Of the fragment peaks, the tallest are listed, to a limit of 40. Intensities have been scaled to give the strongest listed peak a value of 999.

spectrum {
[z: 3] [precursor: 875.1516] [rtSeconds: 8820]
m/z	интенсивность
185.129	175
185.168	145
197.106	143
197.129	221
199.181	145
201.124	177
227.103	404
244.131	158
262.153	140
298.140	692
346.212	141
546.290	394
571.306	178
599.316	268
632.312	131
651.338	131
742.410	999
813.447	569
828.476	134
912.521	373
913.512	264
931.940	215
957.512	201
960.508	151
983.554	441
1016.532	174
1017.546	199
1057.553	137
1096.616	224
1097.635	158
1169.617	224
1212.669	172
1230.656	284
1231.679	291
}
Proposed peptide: DKVDILAGFGLTPEALAVAPVAEQAK
How sure: high
Modifications: none; Chemical formula: C119H195N29O37; Precursor error: +2.3 ppm; Matched intensity: 65%; Bonds covered: 11 of 25; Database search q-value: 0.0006; Protein match: ABC transporter substrate binding protein (Rmet_4775, Q1LDY9); Organism: Cupriavidus metallidurans; Stretches of unproven order: D1-K2, V3-I5, L6-G10, L11-T12, P13-A15, P20-V21, A22-E23, Q24-K26
Ions assigned:
m/z 346.212: y3
m/z 546.290: y5
m/z 742.410: y7
m/z 813.447: y8
m/z 912.521: y9
m/z 983.554: y10
m/z 1096.616: y11
m/z 244.131: b2
m/z 571.306: b5
m/z 1016.532: b10
m/z 1230.656: b12
m/z 201.124: y2-NH3
m/z 227.103: b2-NH3
m/z 1212.669: b12-H2O
m/z 185.129: internal LA
m/z 197.129: internal PV
m/z 298.140: internal PEA

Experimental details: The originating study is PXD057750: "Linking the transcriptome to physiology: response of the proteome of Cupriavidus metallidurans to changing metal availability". The biological material was derived from Cupriavidus metallidurans CH34. The protease used was trypsin. Fragmentation by HCD; spectra measured on Orbitrap Exploris 480.